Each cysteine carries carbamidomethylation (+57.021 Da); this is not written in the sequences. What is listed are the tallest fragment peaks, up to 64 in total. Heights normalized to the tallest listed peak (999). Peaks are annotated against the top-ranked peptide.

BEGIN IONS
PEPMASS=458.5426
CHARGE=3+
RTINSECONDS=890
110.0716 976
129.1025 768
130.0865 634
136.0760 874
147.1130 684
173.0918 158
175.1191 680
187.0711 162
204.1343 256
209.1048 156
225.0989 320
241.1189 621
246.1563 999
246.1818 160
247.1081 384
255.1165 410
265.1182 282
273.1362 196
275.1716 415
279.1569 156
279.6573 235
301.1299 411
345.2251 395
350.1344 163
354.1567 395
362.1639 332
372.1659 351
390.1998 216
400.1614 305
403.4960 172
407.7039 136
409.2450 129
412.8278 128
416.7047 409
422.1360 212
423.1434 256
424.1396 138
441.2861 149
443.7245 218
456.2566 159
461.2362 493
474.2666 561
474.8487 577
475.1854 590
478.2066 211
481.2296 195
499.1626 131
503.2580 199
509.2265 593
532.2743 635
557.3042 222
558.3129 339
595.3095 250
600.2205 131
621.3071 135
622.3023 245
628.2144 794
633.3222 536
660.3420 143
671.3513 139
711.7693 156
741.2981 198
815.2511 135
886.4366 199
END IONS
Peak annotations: 110.0716: immonium H, 129.1025: y1-H2O, 130.0865: y1-NH3, 147.1130: y1, 204.1343: y2, 225.0989: b2, 275.1716: y3, 390.1998: y4, 424.1396: b4-H2O, 461.2362: y5, 532.2743: y6, 600.2205: a6, 628.2144: b6, 633.3222: y7, 741.2981: b7
Top candidate: SHGCGELTAADAGK
How sure: firm, 99%
Alternative assignments: none close
Elemental formula: C54H88N18O22S; Error: +1.3 ppm; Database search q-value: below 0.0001; Observed mass: 1372.606 Da

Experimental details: This one is from Moorella thermoacetica ATCC 39073. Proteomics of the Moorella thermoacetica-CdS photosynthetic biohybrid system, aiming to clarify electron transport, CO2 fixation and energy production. The sample: strain: ATCC 39073. Proteins were digested with trypsin. Instrument = Orbitrap Fusion Lumos; fragmentation = HCD.